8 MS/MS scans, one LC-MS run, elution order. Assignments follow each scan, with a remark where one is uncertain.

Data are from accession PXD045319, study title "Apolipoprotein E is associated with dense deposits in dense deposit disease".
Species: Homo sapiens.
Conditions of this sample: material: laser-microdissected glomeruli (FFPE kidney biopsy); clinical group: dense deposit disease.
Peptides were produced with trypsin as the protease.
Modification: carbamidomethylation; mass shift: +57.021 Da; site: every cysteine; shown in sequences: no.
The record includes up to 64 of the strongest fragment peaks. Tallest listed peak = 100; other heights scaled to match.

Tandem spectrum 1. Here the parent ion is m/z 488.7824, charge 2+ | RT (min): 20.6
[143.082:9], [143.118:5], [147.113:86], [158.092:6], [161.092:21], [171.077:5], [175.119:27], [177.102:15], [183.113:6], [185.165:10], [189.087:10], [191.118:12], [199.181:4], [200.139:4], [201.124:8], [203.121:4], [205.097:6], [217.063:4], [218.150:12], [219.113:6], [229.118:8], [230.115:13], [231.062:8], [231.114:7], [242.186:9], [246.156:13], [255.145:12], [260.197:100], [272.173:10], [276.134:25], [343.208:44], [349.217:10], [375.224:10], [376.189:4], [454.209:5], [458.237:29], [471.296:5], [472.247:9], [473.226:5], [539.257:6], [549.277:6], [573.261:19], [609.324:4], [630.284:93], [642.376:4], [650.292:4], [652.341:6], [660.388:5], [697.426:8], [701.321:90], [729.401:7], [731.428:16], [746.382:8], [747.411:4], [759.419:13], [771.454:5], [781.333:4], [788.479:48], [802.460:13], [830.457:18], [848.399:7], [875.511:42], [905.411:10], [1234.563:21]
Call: TSGFRPIAK (secure, 98%)
Share of listed intensity explained: 28%; Backbone bonds with an ion: 5 of 8; Residues whose order the peaks leave open: G3-R5, P6-I7
Ions assigned: 147.113: y1, 218.150: y2, 788.479: y7, 875.511: y8, 189.087: b2, 549.277: b5, 759.419: b7, 830.457: b8, 200.139: y2-18, 201.124: y2-17, 771.454: y7-17, 171.077: b2-18, 161.092: a2, 802.460: a8

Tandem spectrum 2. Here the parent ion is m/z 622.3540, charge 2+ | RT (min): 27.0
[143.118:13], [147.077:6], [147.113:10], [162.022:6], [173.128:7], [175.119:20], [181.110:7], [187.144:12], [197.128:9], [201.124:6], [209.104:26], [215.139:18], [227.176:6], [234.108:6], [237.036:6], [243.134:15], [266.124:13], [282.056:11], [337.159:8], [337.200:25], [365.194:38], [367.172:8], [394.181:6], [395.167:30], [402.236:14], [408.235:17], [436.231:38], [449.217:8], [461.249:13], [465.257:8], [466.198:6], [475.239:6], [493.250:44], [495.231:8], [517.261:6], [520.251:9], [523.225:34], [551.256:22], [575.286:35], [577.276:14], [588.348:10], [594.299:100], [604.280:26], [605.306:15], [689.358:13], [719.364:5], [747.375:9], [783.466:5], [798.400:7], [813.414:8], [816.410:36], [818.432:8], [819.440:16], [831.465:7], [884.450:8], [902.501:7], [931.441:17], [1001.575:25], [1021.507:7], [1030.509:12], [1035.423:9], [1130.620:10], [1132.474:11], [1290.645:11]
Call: IEVAK(+14.02)LDGTQR (uncertain, 40%)
Ions assigned: 175.119: y1, 461.249: y4, 689.358: y6, 831.465: y7, 902.501: y8, 1001.575: y9, 1130.620: y10, 243.134: b2, 783.466: b7, 215.139: a2

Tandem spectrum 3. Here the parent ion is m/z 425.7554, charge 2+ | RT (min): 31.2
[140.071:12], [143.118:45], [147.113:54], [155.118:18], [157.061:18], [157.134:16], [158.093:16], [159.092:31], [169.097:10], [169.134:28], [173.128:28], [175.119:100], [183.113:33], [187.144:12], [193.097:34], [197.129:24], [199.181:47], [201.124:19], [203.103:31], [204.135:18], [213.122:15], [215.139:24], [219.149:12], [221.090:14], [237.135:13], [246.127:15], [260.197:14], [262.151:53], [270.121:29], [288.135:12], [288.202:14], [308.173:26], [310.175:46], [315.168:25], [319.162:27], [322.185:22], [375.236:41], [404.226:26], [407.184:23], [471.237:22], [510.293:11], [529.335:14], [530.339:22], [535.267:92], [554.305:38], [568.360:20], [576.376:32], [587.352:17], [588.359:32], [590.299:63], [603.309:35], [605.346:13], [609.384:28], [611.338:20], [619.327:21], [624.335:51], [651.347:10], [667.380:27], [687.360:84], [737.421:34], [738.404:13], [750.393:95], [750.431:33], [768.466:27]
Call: IINSLYK (favoured, 80%)
Ions assigned: 147.113: y1, 310.175: y2, 510.293: y4, 624.335: y5, 737.421: y6, 199.181: a2

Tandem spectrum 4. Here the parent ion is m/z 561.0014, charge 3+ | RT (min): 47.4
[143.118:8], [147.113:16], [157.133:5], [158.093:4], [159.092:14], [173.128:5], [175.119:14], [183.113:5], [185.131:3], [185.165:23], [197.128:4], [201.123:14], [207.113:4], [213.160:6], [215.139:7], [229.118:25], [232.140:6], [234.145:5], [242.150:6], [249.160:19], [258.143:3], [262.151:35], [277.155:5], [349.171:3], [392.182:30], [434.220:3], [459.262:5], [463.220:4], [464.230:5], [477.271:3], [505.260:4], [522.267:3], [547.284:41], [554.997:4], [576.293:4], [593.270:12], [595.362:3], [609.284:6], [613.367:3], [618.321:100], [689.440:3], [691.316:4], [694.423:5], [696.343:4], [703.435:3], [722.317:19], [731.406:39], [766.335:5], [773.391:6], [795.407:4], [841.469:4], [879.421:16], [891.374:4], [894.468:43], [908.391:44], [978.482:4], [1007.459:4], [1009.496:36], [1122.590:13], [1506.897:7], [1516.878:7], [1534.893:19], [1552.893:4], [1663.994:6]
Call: not identified

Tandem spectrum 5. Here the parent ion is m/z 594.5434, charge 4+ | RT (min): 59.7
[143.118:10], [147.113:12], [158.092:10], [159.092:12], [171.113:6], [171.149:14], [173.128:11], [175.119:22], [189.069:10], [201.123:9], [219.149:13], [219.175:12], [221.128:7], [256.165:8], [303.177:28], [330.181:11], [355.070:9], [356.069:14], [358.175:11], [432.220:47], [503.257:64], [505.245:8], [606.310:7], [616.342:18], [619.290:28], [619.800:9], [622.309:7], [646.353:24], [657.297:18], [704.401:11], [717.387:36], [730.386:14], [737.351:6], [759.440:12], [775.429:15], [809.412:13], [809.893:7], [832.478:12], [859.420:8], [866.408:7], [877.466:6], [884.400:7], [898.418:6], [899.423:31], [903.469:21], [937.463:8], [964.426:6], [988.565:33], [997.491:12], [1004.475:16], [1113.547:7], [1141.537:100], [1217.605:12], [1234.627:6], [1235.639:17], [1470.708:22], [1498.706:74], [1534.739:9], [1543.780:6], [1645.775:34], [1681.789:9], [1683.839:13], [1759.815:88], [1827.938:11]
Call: REEAGGGFSLHPPYFNLAEGAR (secure, 99%)
Share of listed intensity explained: 57%; Backbone bonds with an ion: 11 of 21; Residues whose order the peaks leave open: R1-G7, F8-L10, P13-Y14, G20-A21
Ions assigned: 175.119: y1, 303.177: y3, 432.220: y4, 503.257: y5, 616.342: y6, 730.386: y7, 1234.627: y11, 657.297: b7, 1004.475: b10, 1141.537: b11, 619.800: b12^2+, 1498.706: b14, 1645.775: b15, 1759.815: b16, 158.092: y1-17, 1217.605: y11-17, 1113.547: a11, 1470.708: a14, 173.128: int SL-28, 201.123: int SL, 358.175: int PPY, 505.245: int PPYF, 619.290: int PPYFN

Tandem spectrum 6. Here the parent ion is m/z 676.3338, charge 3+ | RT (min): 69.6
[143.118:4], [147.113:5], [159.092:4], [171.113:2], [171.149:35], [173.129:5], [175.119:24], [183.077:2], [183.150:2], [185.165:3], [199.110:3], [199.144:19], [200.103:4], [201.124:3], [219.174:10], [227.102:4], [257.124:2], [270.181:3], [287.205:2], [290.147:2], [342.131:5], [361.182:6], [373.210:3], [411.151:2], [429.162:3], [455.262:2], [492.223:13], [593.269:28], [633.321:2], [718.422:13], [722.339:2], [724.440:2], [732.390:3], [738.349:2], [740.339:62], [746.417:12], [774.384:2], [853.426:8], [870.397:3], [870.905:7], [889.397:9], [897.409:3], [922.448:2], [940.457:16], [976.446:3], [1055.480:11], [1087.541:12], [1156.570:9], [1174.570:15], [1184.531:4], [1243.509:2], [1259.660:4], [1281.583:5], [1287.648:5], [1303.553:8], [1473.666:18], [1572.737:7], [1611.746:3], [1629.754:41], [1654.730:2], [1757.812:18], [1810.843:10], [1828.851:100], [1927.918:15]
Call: not identified

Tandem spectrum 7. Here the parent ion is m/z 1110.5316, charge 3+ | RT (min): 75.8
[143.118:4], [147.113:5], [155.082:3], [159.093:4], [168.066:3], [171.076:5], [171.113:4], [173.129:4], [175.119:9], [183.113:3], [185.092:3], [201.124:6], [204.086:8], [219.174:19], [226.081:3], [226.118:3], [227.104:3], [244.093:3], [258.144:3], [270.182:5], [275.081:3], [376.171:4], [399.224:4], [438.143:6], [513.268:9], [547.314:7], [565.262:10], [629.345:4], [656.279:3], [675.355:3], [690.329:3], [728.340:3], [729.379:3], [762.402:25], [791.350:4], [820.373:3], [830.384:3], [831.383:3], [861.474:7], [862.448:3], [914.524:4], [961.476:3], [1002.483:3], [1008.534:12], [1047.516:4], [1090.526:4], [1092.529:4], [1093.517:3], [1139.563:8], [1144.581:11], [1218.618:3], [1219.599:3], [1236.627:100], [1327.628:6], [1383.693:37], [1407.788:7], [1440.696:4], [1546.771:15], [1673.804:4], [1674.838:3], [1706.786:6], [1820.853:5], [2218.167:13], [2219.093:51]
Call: DFFDAEIKKLGVENCYFP(+15.99)MFVSQSALEK isolated at M+1 (outside chance, 25%); alternatively DFFDAEIKKLGVEN(+0.98)CYFPM(+15.99)FVSQSALEK (outside chance, 20%); alternatively DFFDAEIKKLGVENCYFPM(+15.99)FVSQSALEK isolated at M+1 (outside chance, 20%)
Ions assigned (first sequence): 147.113: y1, 547.314: y5, 675.355: y6, 762.402: y7, 861.474: y8, 1008.534: y9, 1139.563: y10, 1327.628: b22^2+, 258.144: y2-18

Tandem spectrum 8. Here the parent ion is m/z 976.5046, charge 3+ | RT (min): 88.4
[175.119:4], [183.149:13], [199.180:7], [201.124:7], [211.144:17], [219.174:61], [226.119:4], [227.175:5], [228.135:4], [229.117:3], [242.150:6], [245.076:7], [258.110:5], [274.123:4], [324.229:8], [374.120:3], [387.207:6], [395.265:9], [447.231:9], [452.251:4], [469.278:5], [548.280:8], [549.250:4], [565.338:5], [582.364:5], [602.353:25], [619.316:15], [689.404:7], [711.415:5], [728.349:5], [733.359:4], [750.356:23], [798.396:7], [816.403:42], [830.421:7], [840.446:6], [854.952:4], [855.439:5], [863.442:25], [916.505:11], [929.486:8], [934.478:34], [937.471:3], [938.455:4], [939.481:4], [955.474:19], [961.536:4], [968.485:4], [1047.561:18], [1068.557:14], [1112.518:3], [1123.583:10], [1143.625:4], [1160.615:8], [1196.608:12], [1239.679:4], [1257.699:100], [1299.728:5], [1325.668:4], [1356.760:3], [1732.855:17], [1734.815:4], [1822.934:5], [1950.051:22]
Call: QVLQLEEDLQEDEVPLIAIMATGGGTR isolated at M+2 (secure, 99%)
Share of listed intensity explained: 60%; Backbone bonds with an ion: 18 of 26; Residues whose order the peaks leave open: Q1-V2, L3-Q4, D12-E13, P15-L16, G23-T26
Ions assigned: 175.119: y1, 447.231: y5, 548.280: y6, 619.316: y7, 750.356: y8, 863.442: y9, 934.478: y10, 1047.561: y11, 1257.699: y13, 1356.760: y14, 228.135: b2, 469.278: b4, 582.364: b5, 840.446: b7, 955.474: b8, 1068.557: b9, 1196.608: b10, 1325.668: b11, 1143.625: y12-17, 1239.679: y13-18, 452.251: b4-17, 565.338: b5-17, 937.471: b8-18, 938.455: b8-17, 183.149: int PL-28, 199.180: int LI-28, 201.124: int DL-28, 211.144: int PL, 227.175: int LI, 229.117: int DL, 242.150: int LQ, 245.076: int ED, 258.110: int QE, 324.229: int PLI, 374.120: int EED, 387.207: int AIMA, 395.265: int PLIA